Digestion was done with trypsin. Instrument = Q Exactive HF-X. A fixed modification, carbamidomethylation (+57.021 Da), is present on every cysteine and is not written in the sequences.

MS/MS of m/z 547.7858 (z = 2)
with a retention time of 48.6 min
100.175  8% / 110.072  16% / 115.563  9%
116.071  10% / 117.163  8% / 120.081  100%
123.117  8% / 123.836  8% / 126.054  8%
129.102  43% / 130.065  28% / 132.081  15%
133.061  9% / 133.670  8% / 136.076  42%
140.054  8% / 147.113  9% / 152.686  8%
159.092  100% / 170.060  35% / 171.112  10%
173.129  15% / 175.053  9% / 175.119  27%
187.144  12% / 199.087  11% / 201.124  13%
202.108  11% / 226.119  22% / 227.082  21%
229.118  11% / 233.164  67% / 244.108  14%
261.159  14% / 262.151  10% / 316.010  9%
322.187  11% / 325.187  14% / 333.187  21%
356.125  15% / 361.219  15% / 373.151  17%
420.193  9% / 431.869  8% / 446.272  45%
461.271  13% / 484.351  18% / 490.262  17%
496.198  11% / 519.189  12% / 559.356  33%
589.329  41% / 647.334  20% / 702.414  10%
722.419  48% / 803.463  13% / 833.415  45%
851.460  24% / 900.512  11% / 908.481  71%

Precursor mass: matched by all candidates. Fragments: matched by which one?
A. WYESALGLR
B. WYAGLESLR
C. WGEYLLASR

Final answer: C, WGEYLLASR. Matched b and y ions stand at 2 for A, 2 for B and 11 for C.

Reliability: very high
Fragment annotation: 175.12 [y1]; 262.15 [y2]; 333.19 [y3]; 446.27 [y4]; 559.36 [y5]; 722.42 [y6]; 851.46 [y7]; 908.48 [y8]; 244.11 [b2]; 373.15 [b3]; 833.42 [b7]; 136.08 [imm. Y]; 159.09 [imm. W]